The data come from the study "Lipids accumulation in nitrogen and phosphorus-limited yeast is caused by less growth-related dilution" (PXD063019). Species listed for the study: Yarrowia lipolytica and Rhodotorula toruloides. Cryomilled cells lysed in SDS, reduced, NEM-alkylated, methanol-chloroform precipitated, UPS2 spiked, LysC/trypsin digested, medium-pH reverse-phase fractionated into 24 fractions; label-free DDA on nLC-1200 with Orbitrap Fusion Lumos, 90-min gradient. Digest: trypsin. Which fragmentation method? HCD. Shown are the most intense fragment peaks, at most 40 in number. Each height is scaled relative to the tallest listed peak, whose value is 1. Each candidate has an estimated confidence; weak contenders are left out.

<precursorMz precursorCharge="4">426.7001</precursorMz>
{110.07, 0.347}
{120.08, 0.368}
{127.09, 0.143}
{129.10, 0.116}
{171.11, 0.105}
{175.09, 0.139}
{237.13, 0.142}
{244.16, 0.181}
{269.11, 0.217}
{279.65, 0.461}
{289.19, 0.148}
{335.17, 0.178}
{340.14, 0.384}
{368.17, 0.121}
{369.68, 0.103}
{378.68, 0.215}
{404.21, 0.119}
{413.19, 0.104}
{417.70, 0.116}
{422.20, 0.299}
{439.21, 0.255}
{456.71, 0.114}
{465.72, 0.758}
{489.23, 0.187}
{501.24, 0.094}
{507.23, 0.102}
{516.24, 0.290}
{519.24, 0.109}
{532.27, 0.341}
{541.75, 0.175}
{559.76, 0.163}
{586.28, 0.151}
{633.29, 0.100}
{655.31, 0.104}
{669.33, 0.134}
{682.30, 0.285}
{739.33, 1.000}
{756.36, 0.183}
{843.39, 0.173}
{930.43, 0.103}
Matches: {"AMHVFSTSSSHSNSPK": 0.99}
Modified residues: none
Formula: C71H110N22O25S
Monoisotopic mass: 1702.7733 Da
Mass error: -1.2 ppm
Bonds covered: 11 of 15
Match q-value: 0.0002
Protein match: Homocysteine S-methyltransferase (FGENESH: predicted gene_8.62, A0A0K3CMF6)
Position in protein: 232-247
Species: Rhodotorula toruloides
Measured neutral mass: 1702.771 Da
Order not shown by the fragments: A1-M2, S12-S14, P15-K16
Ion assignments:
110.07 → imm. H
120.08 → imm. F
129.10 → y1-H2O
175.09 → a2
237.13 → internal HV
244.16 → y2
269.11 → internal MH
335.17 → y6 2+
340.14 → b3
368.17 → internal MHV
369.68 → y7-H2O 2+
378.68 → y7 2+
413.19 → y8-H2O 2+
422.20 → y8 2+
439.21 → b4
456.71 → y9-H2O 2+
465.72 → y9 2+
501.24 → y14 3+
507.23 → y10-H2O 2+
516.24 → y10 2+
532.27 → y5
559.76 → y11 2+
586.28 → b5
633.29 → y12 2+
655.31 → b6-H2O
669.33 → y6
756.36 → y7
843.39 → y8
930.43 → y9